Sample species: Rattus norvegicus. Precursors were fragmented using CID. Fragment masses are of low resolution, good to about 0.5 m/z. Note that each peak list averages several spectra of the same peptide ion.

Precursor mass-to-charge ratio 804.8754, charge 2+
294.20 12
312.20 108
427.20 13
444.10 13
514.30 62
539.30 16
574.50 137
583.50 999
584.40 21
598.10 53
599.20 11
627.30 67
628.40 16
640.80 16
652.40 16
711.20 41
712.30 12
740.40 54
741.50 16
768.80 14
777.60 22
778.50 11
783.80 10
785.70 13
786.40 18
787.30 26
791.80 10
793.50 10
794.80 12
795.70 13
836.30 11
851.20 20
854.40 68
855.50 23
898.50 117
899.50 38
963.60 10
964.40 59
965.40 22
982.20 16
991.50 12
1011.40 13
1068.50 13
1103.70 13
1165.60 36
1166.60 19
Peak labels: 312.20: y2 +HR | 514.30: y4 +SD | 627.30: y5 +L | 740.40: y6 +L | 898.50: y8 +SA | 583.50: y11++ +PGL | 598.10: b6 | 711.20: b7 +L | 574.50: y11-H2O++ | 964.40: b10-H2O | 599.20: b6 isotope | 628.40: y5 isotope | 712.30: b7 isotope | 741.50: y6 isotope | 899.50: y8 isotope
Rank 1: C(pyrocam)NADPGLSALLSDHR
Conf.: near certain
Calculated monoisotopic mass: 1607.7362 Da
Protein: Hemopexin (Hpx, P20059)
Species: Rattus norvegicus